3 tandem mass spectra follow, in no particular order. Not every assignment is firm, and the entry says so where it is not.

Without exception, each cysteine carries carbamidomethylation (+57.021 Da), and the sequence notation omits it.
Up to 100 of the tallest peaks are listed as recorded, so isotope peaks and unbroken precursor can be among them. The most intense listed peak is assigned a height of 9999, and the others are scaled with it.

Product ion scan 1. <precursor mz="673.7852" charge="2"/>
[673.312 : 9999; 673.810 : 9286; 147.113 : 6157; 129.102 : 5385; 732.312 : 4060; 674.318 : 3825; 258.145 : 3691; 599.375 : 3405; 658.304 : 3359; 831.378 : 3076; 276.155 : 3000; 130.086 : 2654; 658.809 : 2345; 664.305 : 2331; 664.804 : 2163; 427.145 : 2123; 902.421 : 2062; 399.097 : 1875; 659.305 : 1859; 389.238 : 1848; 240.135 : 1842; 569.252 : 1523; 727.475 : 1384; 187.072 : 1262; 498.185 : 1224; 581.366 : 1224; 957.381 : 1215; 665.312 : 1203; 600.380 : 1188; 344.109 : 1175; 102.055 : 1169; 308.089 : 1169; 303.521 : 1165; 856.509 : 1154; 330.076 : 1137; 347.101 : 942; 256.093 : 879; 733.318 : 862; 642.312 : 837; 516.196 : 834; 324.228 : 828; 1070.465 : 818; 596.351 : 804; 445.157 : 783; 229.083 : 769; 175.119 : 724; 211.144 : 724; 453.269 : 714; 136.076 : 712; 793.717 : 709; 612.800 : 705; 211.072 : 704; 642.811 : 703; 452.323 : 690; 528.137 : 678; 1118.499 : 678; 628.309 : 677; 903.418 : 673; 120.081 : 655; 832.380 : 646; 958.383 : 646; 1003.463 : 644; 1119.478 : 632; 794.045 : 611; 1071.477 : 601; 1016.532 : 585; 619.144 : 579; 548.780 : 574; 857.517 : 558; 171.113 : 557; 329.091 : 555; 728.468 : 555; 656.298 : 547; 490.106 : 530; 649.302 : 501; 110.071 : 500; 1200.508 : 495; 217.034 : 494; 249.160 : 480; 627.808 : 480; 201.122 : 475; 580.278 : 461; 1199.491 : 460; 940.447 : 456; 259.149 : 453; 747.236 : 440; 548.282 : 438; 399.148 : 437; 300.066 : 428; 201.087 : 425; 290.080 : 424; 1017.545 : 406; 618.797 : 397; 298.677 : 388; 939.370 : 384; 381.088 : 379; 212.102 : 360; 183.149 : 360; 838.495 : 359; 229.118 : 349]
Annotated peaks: 175.119 (y1) | 569.252 (y4) | 732.312 (y5) | 831.378 (y6) | 902.421 (y7) | 1003.463 (y8) | 1118.499 (y9) | 229.083 (b2) | 344.109 (b3) | 445.157 (b4) | 516.196 (b5) | 211.072 (b2-H2O) | 427.145 (b4-H2O) | 498.185 (b5-H2O) | 201.087 (a2) | 102.055 (imm E) | 136.076 (imm Y) | 733.318 (y5 isotope) | 832.380 (y6 isotope) | 903.418 (y7 isotope)
Plausible peptides:
1) (fo)-AEDTAVYYCAR (high, 85%)

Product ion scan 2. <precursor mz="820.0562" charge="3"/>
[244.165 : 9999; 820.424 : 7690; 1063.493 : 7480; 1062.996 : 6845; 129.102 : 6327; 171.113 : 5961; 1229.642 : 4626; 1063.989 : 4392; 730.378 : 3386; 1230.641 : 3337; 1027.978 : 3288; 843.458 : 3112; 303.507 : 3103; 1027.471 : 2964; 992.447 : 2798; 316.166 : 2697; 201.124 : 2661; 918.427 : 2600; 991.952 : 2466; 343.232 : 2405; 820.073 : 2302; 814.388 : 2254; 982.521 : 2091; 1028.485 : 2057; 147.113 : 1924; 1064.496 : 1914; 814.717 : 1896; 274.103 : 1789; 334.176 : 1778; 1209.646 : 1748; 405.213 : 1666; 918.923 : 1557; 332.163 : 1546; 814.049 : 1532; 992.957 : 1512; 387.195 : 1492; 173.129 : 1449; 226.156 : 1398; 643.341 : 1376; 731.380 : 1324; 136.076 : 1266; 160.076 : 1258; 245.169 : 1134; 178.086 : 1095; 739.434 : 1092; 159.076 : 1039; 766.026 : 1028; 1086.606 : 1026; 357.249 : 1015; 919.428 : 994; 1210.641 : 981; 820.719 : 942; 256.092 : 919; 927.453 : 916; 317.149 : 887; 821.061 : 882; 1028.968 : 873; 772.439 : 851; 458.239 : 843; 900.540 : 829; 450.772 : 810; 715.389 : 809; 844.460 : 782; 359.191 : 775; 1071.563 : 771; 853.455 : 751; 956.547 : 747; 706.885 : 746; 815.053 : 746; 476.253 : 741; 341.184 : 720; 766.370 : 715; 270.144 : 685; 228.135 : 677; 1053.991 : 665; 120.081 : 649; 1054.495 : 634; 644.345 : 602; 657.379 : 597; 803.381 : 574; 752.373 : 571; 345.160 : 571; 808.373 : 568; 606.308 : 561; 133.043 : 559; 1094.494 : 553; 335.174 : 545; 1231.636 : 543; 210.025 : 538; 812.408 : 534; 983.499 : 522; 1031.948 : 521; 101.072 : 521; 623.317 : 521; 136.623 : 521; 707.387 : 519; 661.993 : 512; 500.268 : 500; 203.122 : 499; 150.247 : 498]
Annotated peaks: 147.113 (y1) | 244.165 (y2) | 357.249 (y3) | 772.439 (y7) | 900.540 (y8) | 450.772 (y8++) | 1086.606 (y10) | 643.341 (y12++) | 803.381 (y14++) | 918.427 (y16++) | 991.952 (y17++) | 1027.471 (y18++) | 1062.996 (y19++) | 334.176 (b2) | 405.213 (b3) | 476.253 (b4) | 623.317 (b5) | 129.102 (y1-H2O) | 226.156 (y2-H2O) | 1053.991 (y19-H2O++) | 316.166 (b2-H2O) | 317.149 (b2-NH3) | 159.076 (b2-NH3++) | 458.239 (b4-H2O) | 178.086 (a1) | 814.049 (precursor-H2O+++) | 345.160 (int(ACL)) | 101.072 (imm Q) | 120.081 (imm F) | 133.043 (imm C(cam)) | 136.076 (imm Y) | 245.169 (y2 isotope) | 814.388 (precursor-H2O+++ isotope) | 814.717 (precursor-H2O+++ 2nd isotope) | 815.053 (precursor-H2O+++ 3rd isotope) | 918.923 (y16++ isotope) | 919.428 (y16++ 2nd isotope) | 992.447 (y17++ isotope) | 992.957 (y17++ 2nd isotope) | 1027.978 (y18++ isotope) | 1028.485 (y18++ 2nd isotope) | 1054.495 (y19-H2O++ isotope) | 1063.493 (y19++ isotope) | 1063.989 (y19++ 2nd isotope) | 1064.496 (y19++ 3rd isotope)
Plausible peptides:
1) (ac)-YKAAFTECCQAADKAACLLPK (moderate, 65%)
2) YK(ac)AAFTECCQAADKAACLLPK (very low, 20%)
The fragments leave the site open.

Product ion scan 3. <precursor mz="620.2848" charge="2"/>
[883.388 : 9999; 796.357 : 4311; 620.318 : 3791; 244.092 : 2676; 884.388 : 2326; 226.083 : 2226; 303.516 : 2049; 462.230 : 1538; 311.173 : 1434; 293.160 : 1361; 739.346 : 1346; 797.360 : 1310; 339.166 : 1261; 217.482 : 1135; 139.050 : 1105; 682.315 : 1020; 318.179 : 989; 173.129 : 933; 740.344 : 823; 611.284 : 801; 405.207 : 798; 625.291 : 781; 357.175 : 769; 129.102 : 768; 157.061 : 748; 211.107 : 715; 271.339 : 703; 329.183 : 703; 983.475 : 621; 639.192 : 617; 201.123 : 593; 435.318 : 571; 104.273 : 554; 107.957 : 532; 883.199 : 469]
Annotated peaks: 318.179 (y4) | 405.207 (y5) | 462.230 (y6) | 625.291 (y7) | 682.315 (y8) | 796.357 (y10) | 883.388 (y11) | 157.061 (b2) | 244.092 (b3) | 357.175 (b4) | 129.102 (y1-H2O) | 139.050 (b2-H2O) | 226.083 (b3-H2O) | 339.166 (b4-H2O) | 329.183 (a4) | 173.129 (int(SI-CO)) | 201.123 (int(SI)) | 797.360 (y10 isotope) | 884.388 (y11 isotope)
Plausible peptides:
1) (ac)-GGSISGGGYGSGGGK (high, 85%)

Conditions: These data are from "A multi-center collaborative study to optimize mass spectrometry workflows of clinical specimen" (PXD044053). Sample source (organism): Homo sapiens. enzyme=trypsin. Ions fragmented via HCD.